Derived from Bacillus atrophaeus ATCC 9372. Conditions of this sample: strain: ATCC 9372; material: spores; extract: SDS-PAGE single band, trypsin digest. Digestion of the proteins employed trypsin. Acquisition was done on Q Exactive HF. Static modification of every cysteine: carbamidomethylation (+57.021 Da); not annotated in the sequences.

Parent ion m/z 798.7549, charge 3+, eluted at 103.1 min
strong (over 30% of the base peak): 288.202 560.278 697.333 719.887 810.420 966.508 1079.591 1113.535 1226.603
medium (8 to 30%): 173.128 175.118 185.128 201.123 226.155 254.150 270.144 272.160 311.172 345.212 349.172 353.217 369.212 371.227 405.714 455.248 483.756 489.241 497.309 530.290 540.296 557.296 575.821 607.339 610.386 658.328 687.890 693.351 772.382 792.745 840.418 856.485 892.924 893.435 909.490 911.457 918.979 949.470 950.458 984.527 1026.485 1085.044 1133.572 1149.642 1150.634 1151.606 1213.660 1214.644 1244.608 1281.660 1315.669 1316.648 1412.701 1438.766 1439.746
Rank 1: KPTAVLSATDEMALGVIHAAQDR
Match confidence: 99%
Precursor mass error: +2.3 ppm
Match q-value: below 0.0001
Protein match: Catabolite control protein A (BATR1942_12680, A0ABM5M003)
Protein positions: 240-262
Protein's organism: Bacillus atrophaeus
Order taken from the database: T3-V5, S7-D10, A20-D22
Explained peaks:
y(1)	175.118
y(4)	489.241
y(5)	560.278
y(6)	697.333
y(6)++	349.172
y(7)	810.420
y(7)++	405.714
y(8)	909.490
y(8)++	455.248
y(9)	966.508
y(9)++	483.756
y(10)	1079.591
y(10)++	540.296
y(11)	1150.634
y(11)++	575.821
y(12)	1281.660
y(17)++	892.924
y(18)++	949.470
y(21)++	1085.044
y(22)++	1133.572
b(2)	226.155
b(5)	497.309
b(6)	610.386
b(10)	984.527
b(11)++	557.296
b(12)	1244.608
b(13)	1315.669
b(13)++	658.328
y(16)-H2O++	840.418
b(12)-H2O	1226.603
p-H2O+++	792.745
internal LS-CO	173.128
internal AL	185.128
internal LS	201.123
internal TAV-H2O	254.150
internal PTA	270.144
internal TAV	272.160
internal PTAV	369.212
internal AVLS	371.227